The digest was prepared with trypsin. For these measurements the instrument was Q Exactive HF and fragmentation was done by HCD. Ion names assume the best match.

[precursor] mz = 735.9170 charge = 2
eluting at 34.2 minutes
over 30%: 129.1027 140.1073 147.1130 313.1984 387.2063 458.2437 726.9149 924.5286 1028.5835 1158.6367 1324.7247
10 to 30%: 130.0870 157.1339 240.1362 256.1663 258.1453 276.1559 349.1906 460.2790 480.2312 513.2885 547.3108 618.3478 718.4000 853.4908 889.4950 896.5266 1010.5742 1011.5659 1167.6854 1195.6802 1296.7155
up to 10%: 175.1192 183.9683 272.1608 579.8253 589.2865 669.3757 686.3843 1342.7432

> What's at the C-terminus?
Lysine [K].

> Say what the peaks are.
129.1027 a2, 130.0870 y1-NH3, 147.1130 y1, 256.1663 int K[Propionyl]A, 258.1453 y2-H2O, 272.1608 int SK[Propionyl], 276.1559 y2, 313.1984 b3, 460.2790 y3, 547.3108 y4, 579.8253 y10(2+), 618.3478 y5, 669.3757 b7, 686.3843 y12(2+), 726.9149 precursor-H2O(2+), 853.4908 b8, 889.4950 y7, 924.5286 b9, 1011.5659 b10, 1158.6367 y10, 1167.6854 a11, 1195.6802 b11, 1324.7247 b12

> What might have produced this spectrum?
VGRPTASK[Propionyl]ASK[Propionyl]EK, 90%

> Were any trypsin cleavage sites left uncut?
No site was missed.

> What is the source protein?
Nuclear ubiquitous casein and cyclin-dependent kinase substrate 1 (NUCKS1, Q9H1E3), residues 189 to 201.

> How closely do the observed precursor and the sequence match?
The computed m/z is 735.9174; the error is therefore -0.5 ppm.

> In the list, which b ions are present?
b3, b7, b8, b9, b10, b11 and b12.